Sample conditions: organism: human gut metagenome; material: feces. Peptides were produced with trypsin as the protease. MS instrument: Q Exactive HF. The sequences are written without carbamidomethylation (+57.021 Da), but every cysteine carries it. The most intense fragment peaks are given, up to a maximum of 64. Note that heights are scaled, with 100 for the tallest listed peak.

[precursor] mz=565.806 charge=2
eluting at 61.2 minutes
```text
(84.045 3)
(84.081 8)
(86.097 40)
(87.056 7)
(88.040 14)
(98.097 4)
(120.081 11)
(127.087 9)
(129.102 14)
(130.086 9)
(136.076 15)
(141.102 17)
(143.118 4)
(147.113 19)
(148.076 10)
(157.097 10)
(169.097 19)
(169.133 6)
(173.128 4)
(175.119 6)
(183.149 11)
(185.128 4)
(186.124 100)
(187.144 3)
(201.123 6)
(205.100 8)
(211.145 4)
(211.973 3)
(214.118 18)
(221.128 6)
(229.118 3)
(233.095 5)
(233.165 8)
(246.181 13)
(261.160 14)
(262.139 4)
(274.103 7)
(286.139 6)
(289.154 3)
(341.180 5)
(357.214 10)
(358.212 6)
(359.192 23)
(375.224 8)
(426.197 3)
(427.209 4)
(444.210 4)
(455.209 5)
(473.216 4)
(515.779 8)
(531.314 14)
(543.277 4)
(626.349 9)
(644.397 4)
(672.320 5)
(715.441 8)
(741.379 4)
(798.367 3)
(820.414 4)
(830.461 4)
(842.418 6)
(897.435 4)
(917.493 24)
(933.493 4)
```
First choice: NVSDALGVEVK, 99%
Mods: none
Intensity explained: 56%
Bonds covered: 8 of 10
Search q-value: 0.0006
Observed mass: 1129.597 Da
Stretches of unproven order: N1-V2, G7-V8
Peak annotations: 84.045 E-H2O immonium | 84.081 K-NH3 immonium | 86.097 L/I immonium | 87.056 a1 | 88.040 D immonium | 129.102 y1-H2O | 130.086 y1-NH3 | 147.113 y1 | 157.097 int. GV | 185.128 int. AL | 186.124 a2 | 201.123 int. VE-CO | 214.118 b2 | 229.118 int. VE | 246.181 y2 | 274.103 int. SDA | 286.139 int. GVE | 357.214 y3-H2O | 375.224 y3 | 531.314 y5 | 644.397 y6 | 715.441 y7 | 830.461 y8 | 917.493 y9